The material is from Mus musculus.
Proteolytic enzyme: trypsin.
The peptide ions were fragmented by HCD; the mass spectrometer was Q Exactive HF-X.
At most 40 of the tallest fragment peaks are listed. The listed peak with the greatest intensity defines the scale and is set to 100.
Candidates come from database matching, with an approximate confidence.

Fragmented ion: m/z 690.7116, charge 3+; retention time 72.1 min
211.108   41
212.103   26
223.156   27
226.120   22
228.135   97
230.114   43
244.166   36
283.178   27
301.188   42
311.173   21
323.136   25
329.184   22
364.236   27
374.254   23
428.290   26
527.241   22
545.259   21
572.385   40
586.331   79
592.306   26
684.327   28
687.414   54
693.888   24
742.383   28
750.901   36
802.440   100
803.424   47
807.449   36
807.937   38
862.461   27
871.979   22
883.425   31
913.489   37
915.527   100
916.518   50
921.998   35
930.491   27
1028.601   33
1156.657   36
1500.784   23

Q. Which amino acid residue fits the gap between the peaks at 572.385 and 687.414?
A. The distance between the peaks is 115.029, which fits the residue mass of aspartate (D), 115.027.

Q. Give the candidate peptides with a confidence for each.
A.
- VQTQLNTEQLIDDVVAKR, probability 99%

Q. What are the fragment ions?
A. [(211.108, "b2-NH3"), (212.103, "int(QT-H2O)"), (228.135, "b2"), (230.114, "int(QT)"), (301.188, "a3"), (311.173, "b3-H2O"), (329.184, "b3"), (374.254, "y3"), (572.385, "y5"), (687.414, "y6"), (693.888, "y12 2+"), (742.383, "y13-NH3 2+"), (750.901, "y13 2+"), (802.440, "y7"), (807.449, "y14 2+"), (862.461, "y15-H2O 2+"), (913.489, "y16-NH3 2+"), (915.527, "y8"), (921.998, "y16 2+"), (1028.601, "y9"), (1156.657, "y10"), (1500.784, "y13")]

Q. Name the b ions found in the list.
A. b2 and b3.

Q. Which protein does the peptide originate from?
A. UAP56-interacting factor (Fyttd1, Q91Z49), residues 198 to 215.